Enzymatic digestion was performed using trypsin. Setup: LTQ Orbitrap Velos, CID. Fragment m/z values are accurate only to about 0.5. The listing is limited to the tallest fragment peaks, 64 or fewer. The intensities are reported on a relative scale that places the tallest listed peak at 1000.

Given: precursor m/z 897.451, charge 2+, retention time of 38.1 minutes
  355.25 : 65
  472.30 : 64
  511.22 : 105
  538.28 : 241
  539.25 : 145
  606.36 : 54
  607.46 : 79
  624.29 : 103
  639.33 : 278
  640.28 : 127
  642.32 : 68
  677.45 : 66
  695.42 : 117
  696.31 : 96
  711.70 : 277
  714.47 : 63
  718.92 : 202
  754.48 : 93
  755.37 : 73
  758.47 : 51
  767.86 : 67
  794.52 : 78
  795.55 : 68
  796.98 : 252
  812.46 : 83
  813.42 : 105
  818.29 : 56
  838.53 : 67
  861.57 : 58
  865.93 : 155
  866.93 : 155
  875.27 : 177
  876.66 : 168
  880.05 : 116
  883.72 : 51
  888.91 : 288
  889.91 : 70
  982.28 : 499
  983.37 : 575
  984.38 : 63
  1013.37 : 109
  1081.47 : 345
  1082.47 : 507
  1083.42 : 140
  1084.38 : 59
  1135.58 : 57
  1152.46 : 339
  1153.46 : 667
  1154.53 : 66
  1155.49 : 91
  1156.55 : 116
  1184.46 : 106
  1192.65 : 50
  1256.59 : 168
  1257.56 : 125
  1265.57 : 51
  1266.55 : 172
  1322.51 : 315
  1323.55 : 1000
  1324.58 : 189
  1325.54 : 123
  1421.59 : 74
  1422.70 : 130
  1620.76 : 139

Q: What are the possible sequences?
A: TTGLVGLAVC[+125.0477]DTPHER
Confidence: 0.99

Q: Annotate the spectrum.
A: y4 = 538.28 | y5 = 639.33 | y6 = 754.48 | y7 = 982.28 | y8 = 1081.47 | y9 = 1152.46 | y10 = 1265.57 | y11 = 1322.51 | y12 = 1421.59 | y13²⁺ = 767.86 | b5 = 472.30 | b7 = 642.32 | b9 = 812.46 | b11 = 1155.49 | b12 = 1256.59 | y9-NH3 = 1135.58 | b4-H2O = 355.25 | b6-H2O = 511.22 | b8-H2O = 695.42 | b9-H2O = 794.52 | b7-H2O or y10-H2O²⁺ = 624.29 | y5 13C = 640.28 | b12 13C = 1257.56

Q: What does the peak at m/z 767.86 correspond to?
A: The signal at m/z 767.86 is annotated y13²⁺: the last 13 residues (LVGLAVCDTPHER), charge 2+.

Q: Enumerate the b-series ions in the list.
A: b5, b7, b9, b11 and b12.

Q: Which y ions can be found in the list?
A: y4, y5, y6, y7, y8, y9, y10, y11, y12 and y13.